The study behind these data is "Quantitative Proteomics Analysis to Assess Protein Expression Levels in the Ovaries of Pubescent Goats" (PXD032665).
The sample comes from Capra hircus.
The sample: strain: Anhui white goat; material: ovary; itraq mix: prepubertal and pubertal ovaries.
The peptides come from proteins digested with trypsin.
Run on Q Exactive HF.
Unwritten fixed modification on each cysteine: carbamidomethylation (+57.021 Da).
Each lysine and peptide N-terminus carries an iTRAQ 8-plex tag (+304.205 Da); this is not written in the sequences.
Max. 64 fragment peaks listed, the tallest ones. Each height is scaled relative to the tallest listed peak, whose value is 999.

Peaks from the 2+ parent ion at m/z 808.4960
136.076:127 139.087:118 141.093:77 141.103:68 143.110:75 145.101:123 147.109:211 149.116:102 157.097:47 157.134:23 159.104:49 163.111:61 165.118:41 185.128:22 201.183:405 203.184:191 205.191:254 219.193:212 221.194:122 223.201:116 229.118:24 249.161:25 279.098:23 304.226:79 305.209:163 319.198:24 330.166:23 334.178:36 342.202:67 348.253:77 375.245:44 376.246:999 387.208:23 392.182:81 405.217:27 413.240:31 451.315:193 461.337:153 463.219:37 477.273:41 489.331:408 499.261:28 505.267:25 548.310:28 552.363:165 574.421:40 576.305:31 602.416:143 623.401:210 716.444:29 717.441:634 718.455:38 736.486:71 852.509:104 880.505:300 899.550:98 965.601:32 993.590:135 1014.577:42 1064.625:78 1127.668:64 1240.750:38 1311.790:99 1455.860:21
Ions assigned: whole tag 305.209, int. LDT 330.166, y1 451.315, a2 461.337, b2 489.331, a3 574.421, b3 602.416, b4 717.441, y5 899.550, y6 1014.577, y7 1127.668
Potential peptides:
  LALDTSFLK (0.75)
  ALLDTSFLK (0.15)
The peaks leave doubt about the order of one residue pair.